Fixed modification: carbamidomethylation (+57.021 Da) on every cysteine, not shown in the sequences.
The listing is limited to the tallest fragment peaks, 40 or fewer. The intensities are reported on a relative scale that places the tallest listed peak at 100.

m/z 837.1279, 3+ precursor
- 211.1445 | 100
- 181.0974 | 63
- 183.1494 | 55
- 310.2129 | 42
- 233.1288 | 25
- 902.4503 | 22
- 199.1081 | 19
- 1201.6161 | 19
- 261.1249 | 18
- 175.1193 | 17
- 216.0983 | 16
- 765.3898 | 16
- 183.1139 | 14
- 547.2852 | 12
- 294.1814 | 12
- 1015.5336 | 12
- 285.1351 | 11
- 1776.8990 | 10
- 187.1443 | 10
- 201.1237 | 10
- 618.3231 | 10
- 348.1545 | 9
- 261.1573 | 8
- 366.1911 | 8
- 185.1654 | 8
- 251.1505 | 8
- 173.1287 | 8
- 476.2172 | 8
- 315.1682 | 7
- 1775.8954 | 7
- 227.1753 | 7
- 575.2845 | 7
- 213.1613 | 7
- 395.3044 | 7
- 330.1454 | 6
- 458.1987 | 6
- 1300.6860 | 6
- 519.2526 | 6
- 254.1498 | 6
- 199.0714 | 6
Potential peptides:
  PTLPLVIPYSQVWIHFVTNER - secure, 99%
Mods: none | Chemical formula: C120H181N29O30 | Explained intensity: 46% | Protein: Cubilin (CUBN, O60494) | Species: Homo sapiens | Stretches of unproven order: P1-T2, L3-I7, P8-Q11, T18-E20
Ion assignments:
- 211.1445 | 100 [n/a]
- 181.0974 | 63 [b2-H2O+]
- 183.1494 | 55 [n/a]
- 310.2129 | 42 [internal-PLV]
- 233.1288 | 25 [n/a]
- 902.4503 | 22 [y7+]
- 199.1081 | 19 [b2+]
- 1201.6161 | 19 [y9+]
- 261.1249 | 18 [n/a]
- 175.1193 | 17 [y1+]
- 216.0983 | 16 [n/a]
- 765.3898 | 16 [y6+]
- 183.1139 | 14 [n/a]
- 547.2852 | 12 [n/a]
- 294.1814 | 12 [b3-H2O+]
- 1015.5336 | 12 [y8+]
- 285.1351 | 11 [n/a]
- 1776.8990 | 10 [y14+ isotope]
- 187.1443 | 10 [n/a]
- 201.1237 | 10 [n/a]
- 618.3231 | 10 [y5+]
- 348.1545 | 9 [internal-PYS]
- 261.1573 | 8 [n/a]
- 366.1911 | 8 [n/a]
- 185.1654 | 8 [n/a]
- 251.1505 | 8 [n/a]
- 173.1287 | 8 [n/a]
- 476.2172 | 8 [internal-PYSQ]
- 315.1682 | 7 [internal-SQV]
- 1775.8954 | 7 [y14+]
- 227.1753 | 7 [n/a]
- 575.2845 | 7 [internal-PYSQV]
- 213.1613 | 7 [n/a]
- 395.3044 | 7 [n/a]
- 330.1454 | 6 [internal-PYS-H2O]
- 458.1987 | 6 [n/a]
- 1300.6860 | 6 [y10+]
- 519.2526 | 6 [y4+]
- 254.1498 | 6 [n/a]
- 199.0714 | 6 [n/a]

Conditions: Organism of origin: Homo sapiens. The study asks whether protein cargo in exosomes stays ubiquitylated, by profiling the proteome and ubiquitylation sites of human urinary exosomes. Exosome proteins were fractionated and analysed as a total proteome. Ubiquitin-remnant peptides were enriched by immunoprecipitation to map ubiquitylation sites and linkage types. Experimental condition: material: urinary exosomes. The protein sample was treated with trypsin for digestion. Fragmentation | HCD.